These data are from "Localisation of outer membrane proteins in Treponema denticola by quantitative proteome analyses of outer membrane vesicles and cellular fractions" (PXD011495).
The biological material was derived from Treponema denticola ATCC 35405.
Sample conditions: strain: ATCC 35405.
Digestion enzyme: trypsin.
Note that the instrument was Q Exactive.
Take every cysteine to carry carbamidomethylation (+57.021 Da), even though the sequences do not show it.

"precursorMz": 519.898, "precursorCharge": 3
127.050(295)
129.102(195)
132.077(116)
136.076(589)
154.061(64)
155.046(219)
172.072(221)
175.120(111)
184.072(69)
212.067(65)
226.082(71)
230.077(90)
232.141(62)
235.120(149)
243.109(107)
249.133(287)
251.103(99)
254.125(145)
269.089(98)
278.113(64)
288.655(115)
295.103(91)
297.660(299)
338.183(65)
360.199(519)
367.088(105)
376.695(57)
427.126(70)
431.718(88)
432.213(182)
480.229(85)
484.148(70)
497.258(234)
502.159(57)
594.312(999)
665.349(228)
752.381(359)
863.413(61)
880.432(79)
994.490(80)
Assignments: immonium Y at 136.076 | b2-H2O at 154.061 | b2-NH3 at 155.046 | b2 at 172.072 | y1 at 175.120 | internal ND at 230.077 | y2 at 232.141 | internal PH at 235.120 | internal NQ at 243.109 | y5 2+ at 249.133 | b3-NH3 at 269.089 | internal YN at 278.113 | y6 2+ at 297.660 | y4 at 360.199 | y8 2+ at 376.695 | y9-H2O 2+ at 431.718 | y9-NH3 2+ at 432.213 | y5-NH3 at 480.229 | y5 at 497.258 | y6 at 594.312 | y7 at 665.349 | y8 at 752.381 | y9-NH3 at 863.413 | y9 at 880.432 | y10 at 994.490
Sequence: GNNDYNQSAPHGAGR
Confidence in the match: 0.99
PTMs: none
Calculated monoisotopic mass: 1556.6716 Da
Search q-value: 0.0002
From protein: 3'-phosphate/5'-hydroxy nucleic acid ligase (TDE_0804, Q73PJ5)
Location: 289-303
Organism: Treponema denticola
Residues whose order the peaks leave open: G1-N2, N3-Y5, G12-A13